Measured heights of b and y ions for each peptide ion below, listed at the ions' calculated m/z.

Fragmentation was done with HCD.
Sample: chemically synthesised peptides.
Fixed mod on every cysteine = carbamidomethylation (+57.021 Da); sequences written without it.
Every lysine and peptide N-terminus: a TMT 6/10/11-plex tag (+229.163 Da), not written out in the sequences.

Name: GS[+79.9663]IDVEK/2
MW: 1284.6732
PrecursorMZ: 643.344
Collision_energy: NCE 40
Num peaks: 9
287.192 58 b1
376.276 100 y1
454.190 14 b2
505.318 48 y2
604.387 99 y3
682.301 15 b4
719.414 37 y4
781.369 4 b5
832.498 26 y5

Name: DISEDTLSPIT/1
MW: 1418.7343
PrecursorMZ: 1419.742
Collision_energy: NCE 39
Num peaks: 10
233.150 1 y2
330.202 2 y3
345.197 80 b1
458.281 28 b2
545.313 22 b3
674.356 18 b4
789.383 100 b5
890.430 34 b6
1003.515 10 b7
1090.547 6 b8

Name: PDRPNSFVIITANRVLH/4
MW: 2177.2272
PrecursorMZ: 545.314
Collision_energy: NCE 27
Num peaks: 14
156.077 75 y1
405.733 12 y7^2+
462.275 6 y8^2+
522.277 12 b7^2+
571.811 56 b8^2+
604.342 19 b14^3+
628.353 75 b9^2+
637.365 25 b15^3+
638.373 12 y5
675.060 100 b16^3+
684.896 19 b10^2+
685.401 12 y12^2+
709.410 12 y6
810.458 25 y7